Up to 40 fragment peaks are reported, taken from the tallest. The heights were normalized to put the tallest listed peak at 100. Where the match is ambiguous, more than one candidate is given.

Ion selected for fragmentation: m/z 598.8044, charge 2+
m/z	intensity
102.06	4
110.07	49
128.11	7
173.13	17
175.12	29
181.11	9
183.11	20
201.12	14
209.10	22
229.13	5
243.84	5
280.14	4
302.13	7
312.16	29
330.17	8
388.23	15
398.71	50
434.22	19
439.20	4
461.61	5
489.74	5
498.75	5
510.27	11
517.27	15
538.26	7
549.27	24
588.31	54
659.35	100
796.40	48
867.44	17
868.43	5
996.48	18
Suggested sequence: VTEAHAAEAAAR
Chance of being right: 99%
Other contenders: nothing close
Modifications: none; Monoisotopic mass: 1195.5945 Da; Mass error: -0.3 ppm; Bonds covered: 9 of 11
Labelled peaks: y1 = 175.12, y4 = 388.23, y5 = 517.27, y6 = 588.31, y7 = 659.35, y8 = 796.40, y8^2 = 398.71, y9 = 867.44, y9^2 = 434.22, y10 = 996.48, y10^2 = 498.75, y11^2 = 549.27, b2 = 201.12, b3 = 330.17, b5 = 538.26, y2-NH3 = 229.13, y10-H2O^2 = 489.74, b2-H2O = 183.11, b3-H2O = 312.16, a2 = 173.13, internal AH-CO = 181.11, internal AH = 209.10, internal AHA = 280.14, internal TEA = 302.13, internal TEAH = 439.20, imm(E) = 102.06, imm(H) = 110.07

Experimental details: The sample was prepared from Myxococcus xanthus DK 1622. Conditions of this sample: strain: DK1622 derivative. The digestion used trypsin. The experiment used Q Exactive as its mass spectrometer.